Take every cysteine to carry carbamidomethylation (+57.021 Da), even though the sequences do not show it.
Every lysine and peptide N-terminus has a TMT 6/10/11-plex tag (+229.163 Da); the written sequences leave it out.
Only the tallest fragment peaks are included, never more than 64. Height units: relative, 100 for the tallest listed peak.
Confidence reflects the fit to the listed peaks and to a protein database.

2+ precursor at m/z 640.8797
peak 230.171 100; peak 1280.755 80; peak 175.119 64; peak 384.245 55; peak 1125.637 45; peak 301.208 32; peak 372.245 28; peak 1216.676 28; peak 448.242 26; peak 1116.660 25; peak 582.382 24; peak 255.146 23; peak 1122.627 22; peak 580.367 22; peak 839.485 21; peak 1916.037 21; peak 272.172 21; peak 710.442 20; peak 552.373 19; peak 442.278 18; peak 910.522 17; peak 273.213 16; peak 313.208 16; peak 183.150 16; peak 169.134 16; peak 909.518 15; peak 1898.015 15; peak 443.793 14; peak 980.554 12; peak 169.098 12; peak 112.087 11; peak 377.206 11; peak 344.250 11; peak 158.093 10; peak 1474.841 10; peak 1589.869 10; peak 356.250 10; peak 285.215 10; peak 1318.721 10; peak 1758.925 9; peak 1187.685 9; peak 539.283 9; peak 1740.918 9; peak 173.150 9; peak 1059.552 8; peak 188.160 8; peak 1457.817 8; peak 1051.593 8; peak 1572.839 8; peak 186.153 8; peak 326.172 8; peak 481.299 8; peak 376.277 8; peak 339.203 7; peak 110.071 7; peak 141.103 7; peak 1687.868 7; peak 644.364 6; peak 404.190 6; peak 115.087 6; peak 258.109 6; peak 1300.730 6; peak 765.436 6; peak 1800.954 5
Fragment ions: y1+ 175.119, y2+ 272.172, y4+ 442.278, y8+ 909.518, y9+ 980.554, b1+ 301.208, b2+ 372.245, b4+ 582.382, b5+ 710.442, b6+ 839.485, b7+ 910.522, y1-NH3+ 158.093, y2-NH3+ 255.146, a1+ 273.213, a2+ 344.250, precursor+ 1280.755, int(PLQ) 339.203, int(PLQEA) 539.283, R-NH3 immonium 112.087, cleaved tag 230.171
Candidates, best first: {"AAPLQEAVPR": "very strong, 99%"}
Modified residues: only the fixed ones; Explained intensity: 48%; Bond coverage: 8 of 9; Protein's organism: Homo sapiens; Order taken from the database: P3-L4

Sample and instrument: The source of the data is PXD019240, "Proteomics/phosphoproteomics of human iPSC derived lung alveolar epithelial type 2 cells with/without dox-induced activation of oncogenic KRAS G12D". Species: Homo sapiens. Proteolysis was carried out with trypsin. MS/MS acquired on Q Exactive HF-X. Peaks come from MaxQuant's processed lists, in which most multiply charged fragments are given as 1+.